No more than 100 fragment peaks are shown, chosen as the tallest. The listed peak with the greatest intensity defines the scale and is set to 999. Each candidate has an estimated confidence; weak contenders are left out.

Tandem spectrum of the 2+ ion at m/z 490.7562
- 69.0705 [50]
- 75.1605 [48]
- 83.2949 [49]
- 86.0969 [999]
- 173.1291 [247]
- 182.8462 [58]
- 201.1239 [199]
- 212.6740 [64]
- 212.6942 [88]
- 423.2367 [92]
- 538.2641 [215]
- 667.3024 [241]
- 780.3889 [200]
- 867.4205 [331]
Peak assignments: 86.0969 imm(L/I) | 173.1291 a2 | 201.1239 b2 | 423.2367 y3 | 538.2641 y4 | 667.3024 y5 | 780.3889 y6 | 867.4205 y7
Putative peptide: ISLEDFTR (very strong)
PTMs: none
Chemical formula: C43H69N11O15
Calculated mass: 979.4975 Da
Precursor error: +0.4 ppm
Intensity explained: 88%
Bonds covered: 5 of 7
Precursor neutral mass: 979.498 Da
Stretches of unproven order: F6-R8

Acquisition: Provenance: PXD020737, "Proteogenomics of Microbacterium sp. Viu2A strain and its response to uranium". The sample under study is from Microbacterium sp. Proteins separated briefly by SDS-PAGE, excised as polyacrylamide bands, trypsin-digested; peptides analysed by nanoLC-MS/MS on a Q Exactive HF with a 180-min gradient. The sample was digested using trypsin. Instrument of acquisition: Q Exactive HF.